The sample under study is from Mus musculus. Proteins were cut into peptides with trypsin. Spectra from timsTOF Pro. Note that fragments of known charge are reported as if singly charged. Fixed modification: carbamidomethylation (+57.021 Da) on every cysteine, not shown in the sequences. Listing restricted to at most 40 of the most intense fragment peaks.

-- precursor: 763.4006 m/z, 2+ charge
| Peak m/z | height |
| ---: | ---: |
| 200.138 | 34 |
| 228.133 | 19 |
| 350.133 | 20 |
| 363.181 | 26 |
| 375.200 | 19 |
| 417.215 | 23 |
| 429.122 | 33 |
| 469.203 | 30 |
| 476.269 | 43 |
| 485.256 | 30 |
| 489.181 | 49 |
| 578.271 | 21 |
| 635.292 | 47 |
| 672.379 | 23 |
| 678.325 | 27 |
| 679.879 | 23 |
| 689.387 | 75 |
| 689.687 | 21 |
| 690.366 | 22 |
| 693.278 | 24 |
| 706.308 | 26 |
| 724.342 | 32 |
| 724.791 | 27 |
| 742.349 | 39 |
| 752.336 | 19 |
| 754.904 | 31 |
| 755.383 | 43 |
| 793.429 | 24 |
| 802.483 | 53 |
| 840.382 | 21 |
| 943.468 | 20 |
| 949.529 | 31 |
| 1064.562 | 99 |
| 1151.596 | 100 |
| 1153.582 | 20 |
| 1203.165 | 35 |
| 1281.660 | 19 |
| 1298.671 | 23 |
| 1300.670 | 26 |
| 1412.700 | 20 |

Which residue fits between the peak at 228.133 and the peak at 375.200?
The step is 147.067; phenylalanine (F) has residue mass 147.068 and matches it.

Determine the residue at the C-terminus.
It is lysine (K).

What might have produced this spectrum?
  INFSDFINVLTDK, probability 0.99

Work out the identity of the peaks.
200.138: a2, 228.133: b2, 350.133: int FSD, 363.181: y3, 375.200: b3, 476.269: y4, 689.387: y6, 706.308: b6-H2O, 724.342: b6, 802.483: y7, 949.529: y8, 1064.562: y9, 1151.596: y10, 1281.660: y11-NH3, 1298.671: y11, 1412.700: y12

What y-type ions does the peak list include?
y3, y4, y6, y7, y8, y9, y10, y11 and y12.